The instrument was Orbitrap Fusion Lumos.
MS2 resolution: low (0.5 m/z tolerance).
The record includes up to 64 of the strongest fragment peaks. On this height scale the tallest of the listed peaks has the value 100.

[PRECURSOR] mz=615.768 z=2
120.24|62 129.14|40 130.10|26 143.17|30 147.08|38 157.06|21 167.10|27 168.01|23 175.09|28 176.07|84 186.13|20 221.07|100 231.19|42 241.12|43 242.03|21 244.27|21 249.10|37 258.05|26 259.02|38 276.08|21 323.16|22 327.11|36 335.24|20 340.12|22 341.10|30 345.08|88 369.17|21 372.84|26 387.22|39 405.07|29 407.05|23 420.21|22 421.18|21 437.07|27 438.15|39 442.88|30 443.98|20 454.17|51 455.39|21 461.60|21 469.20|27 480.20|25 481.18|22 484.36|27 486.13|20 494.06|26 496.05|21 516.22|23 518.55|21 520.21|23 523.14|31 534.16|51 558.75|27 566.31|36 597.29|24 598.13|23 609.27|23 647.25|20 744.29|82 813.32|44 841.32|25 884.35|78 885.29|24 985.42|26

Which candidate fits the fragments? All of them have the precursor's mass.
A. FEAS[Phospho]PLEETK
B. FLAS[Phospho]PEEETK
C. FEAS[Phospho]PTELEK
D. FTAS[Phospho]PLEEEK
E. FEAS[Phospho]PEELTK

Best fit: D
A count of matched b and y ions gives 1 for A, 2 for B, 3 for C, 8 for D and 1 for E.

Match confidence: 99%
Marked peaks: a2 at 221.07; y6 at 744.29; y8-H3PO4 at 884.35; y4 at 534.16; y7-H3PO4 at 813.32; y1 at 147.08; b2 at 249.10; y8-H3PO4(2+) at 442.88; y3 at 405.07; y6(2+) at 372.84; y2-H2O at 258.05; y9-H3PO4 at 985.42; y8-H3PO4 iso1 at 885.29; y2 at 276.08; b5-H3PO4 at 486.13; y5 at 647.25